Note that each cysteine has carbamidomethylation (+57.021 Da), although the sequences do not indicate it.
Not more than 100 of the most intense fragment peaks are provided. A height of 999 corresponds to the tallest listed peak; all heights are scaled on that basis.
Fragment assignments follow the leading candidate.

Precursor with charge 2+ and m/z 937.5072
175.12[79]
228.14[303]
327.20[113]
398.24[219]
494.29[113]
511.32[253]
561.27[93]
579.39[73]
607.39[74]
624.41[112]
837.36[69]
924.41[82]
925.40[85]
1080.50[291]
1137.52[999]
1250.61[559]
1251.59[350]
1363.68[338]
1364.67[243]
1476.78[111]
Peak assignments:
- y10, 1137.52
- y11, 1250.61
- y12, 1363.68
- b2, 228.14
- y9, 1080.50
- b5, 511.32
- b4, 398.24
- b5-NH3, 494.29
- b3, 327.20
- b6, 624.41
- y13, 1476.78
- y4, 561.27
- y7, 924.41
- y1, 175.12
- b6-NH3, 607.39
- y6, 837.36
Likeliest peptide: LNVALLIGGVSFEEQER
Confidence: 99%
Modifications: none
Monoisotopic mass: 1872.9945 Da
Mass error: +2.8 ppm
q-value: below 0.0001

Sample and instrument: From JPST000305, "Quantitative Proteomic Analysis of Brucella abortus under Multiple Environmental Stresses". Taxonomy: Brucella abortus. Sample conditions: strain: 104-M; material: cells. Proteins were subjected to digestion with trypsin. The peptides were measured on Q Exactive.